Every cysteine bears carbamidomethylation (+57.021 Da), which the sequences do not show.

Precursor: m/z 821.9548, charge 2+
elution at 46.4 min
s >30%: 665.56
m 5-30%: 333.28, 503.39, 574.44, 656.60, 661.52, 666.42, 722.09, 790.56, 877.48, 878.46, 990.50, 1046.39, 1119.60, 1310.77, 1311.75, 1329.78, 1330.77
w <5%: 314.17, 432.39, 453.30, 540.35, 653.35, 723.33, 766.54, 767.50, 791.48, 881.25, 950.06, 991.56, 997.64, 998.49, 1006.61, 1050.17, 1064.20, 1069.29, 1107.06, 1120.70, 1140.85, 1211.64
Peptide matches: {"SLIPIEISESAAVGTR": 0.99}
Modified residues: none | Mass error: +0.8 ppm | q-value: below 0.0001 | Taxon: Homo sapiens | Residues whose order the peaks leave open: S1-L2, P4-I5, G14-R16
Fragment matches:
* 314.17 = b3
* 333.28 = y3
* 432.39 = y4
* 503.39 = y5
* 574.44 = y6
* 653.35 = b6
* 656.60 = y13-18^2
* 661.52 = y7
* 665.56 = y13^2
* 722.09 = y14^2
* 766.54 = b7
* 790.56 = y8
* 791.48 = y8 13C
* 877.48 = y9
* 878.46 = y9 13C
* 990.50 = y10
* 991.56 = y10 13C
* 1119.60 = y11
* 1120.70 = y11 13C
* 1211.64 = b12
* 1310.77 = b13
* 1311.75 = y13-18
* 1329.78 = y13
* 1330.77 = y13 13C

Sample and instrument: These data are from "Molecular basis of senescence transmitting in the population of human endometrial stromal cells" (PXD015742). Taxonomy: Homo sapiens. Conditions of this sample: strain: endometrial stromal cells from menstrual blood; material: conditioned medium (secretome); treatment: sublethal H2O2 oxidative stress (senescent); time: 7 days after oxidative stress; medium: serum-free DMEM/F12, 16 h conditioning. Protein cleavage by trypsin. Acquisition was done on LTQ Orbitrap Velos. Low-resolution MS/MS; allow 0.5 m/z on fragment masses.